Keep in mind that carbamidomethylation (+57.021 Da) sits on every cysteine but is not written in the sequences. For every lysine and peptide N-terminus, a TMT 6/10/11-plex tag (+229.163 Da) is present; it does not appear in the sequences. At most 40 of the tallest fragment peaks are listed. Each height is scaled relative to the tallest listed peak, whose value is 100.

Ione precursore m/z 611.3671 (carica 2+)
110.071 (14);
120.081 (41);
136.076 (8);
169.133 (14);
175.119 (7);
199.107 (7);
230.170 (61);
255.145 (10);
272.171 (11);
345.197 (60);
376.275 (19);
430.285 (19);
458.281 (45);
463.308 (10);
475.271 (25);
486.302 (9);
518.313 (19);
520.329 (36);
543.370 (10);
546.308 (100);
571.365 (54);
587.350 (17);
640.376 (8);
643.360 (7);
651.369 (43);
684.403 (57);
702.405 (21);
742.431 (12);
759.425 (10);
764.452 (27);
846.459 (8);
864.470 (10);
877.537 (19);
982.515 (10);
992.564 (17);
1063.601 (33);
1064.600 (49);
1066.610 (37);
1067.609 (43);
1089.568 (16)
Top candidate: DLLMGSK 99%
PTMs: only the fixed ones; Monoisotopic mass: 1220.7204 Da; Precursor error: -0.6 ppm; Matched intensity: 43%; From protein: Choline dehydrogenase, mitochondrial (Chdh, Q8BJ64); Protein's organism: Mus musculus; Stretches of unproven order: none
Explained peaks: 376.275 -> y1 +K; 463.308 -> y2 +S; 520.329 -> y3 +G; 651.369 -> y4 +M; 764.452 -> y5 +L; 877.537 -> y6 +L; 345.197 -> b1 +D; 458.281 -> b2 +L; 571.365 -> b3 +L; 702.405 -> b4 +M; 759.425 -> b5 +G; 846.459 -> b6 +S; 430.285 -> a2; 543.370 -> a3; 230.170 -> tag ion

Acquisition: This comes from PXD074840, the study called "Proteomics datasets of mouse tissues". The sample was prepared from Mus musculus. Recorded for this sample: strain: C57BL/6N; sex: male and female mixed in TMT set. The digestion used trypsin. Spectra were recorded on Orbitrap Exploris 240 using HCD fragmentation.